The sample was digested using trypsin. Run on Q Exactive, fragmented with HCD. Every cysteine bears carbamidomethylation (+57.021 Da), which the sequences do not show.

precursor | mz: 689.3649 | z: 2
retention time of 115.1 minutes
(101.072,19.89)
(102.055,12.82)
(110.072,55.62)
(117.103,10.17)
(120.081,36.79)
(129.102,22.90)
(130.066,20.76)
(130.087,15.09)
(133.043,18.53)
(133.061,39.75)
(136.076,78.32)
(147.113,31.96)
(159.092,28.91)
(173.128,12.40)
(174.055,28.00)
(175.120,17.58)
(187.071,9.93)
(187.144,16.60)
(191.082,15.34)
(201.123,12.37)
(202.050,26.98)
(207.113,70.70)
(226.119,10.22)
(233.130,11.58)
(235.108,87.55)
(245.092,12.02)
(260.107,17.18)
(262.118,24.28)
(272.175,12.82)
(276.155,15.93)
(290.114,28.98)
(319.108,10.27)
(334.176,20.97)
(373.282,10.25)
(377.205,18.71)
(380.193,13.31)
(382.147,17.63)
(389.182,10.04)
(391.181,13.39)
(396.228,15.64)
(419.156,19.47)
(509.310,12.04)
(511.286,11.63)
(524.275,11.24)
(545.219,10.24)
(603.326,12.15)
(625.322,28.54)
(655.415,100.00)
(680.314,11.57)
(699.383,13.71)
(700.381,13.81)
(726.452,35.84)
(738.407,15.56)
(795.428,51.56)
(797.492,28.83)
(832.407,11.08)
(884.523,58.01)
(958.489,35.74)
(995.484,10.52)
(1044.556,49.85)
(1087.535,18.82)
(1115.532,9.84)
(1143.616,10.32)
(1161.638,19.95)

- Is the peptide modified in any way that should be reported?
  No reportable modification.

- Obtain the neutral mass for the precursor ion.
  1376.715 Da [(m/z − 1.00728) × 2].

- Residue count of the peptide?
  The peptide has 14 residues.

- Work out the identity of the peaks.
  y1 = 147.113; y3 = 373.282; y7 = 655.415; y8 = 726.452; y9 = 797.492; y10 = 884.523; y11 = 1044.556; y12 = 1143.616; b2 = 235.108; b3 = 334.176; y1-H2O = 129.102; y1-NH3 = 130.087; a2 = 207.113; internal APG = 226.119; internal CSA = 319.108; internal PGGAL = 396.228; internal PGGALL = 509.310; imm F = 120.081; imm C(cam) = 133.043

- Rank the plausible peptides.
  SFVCSAAPGGALLK (0.99)